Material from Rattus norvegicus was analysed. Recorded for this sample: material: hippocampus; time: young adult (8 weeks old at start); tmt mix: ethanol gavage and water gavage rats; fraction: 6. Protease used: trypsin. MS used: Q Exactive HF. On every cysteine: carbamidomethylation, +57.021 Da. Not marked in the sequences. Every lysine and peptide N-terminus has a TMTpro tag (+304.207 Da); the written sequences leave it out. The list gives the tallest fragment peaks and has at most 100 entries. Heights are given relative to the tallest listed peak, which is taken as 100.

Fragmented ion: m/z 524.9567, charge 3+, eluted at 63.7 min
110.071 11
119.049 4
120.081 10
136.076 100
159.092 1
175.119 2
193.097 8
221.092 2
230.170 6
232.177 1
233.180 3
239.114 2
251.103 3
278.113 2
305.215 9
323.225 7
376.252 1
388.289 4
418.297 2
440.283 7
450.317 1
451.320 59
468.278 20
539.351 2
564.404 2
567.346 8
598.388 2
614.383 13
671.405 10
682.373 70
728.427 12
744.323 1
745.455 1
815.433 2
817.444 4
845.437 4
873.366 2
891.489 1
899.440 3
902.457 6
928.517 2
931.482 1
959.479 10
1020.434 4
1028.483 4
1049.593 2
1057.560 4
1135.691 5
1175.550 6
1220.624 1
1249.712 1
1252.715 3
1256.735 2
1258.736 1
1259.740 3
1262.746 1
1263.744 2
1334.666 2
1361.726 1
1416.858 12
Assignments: y1 +K = 451.320, y2 +Y = 614.383, y3 +G = 671.405, y4 +G = 728.427, y5 +Y = 891.489, b1 +Y = 468.278, b2 +V = 567.346, b3 +D = 682.373, b4 +Y = 845.437, b5 +G = 902.457, b6 +G = 959.479, a1 = 440.283, a2 = 539.351, a4 = 817.444, a6 = 931.482, internal YG-CO = 193.097, internal YG = 221.092, internal YGG = 278.113, Imm-Y = 136.076, tag ion = 305.215
Peptide: YVDYGGYK (0.99)
Calculated mass: 1571.8481 Da; Matched intensity: 73%; Bond coverage: 7 of 7; From protein: A-kinase anchor protein 1, mitochondrial (Akap1, O88884); Residues: 744-751; Precursor neutral mass: 1571.848 Da; Order not shown by the fragments: none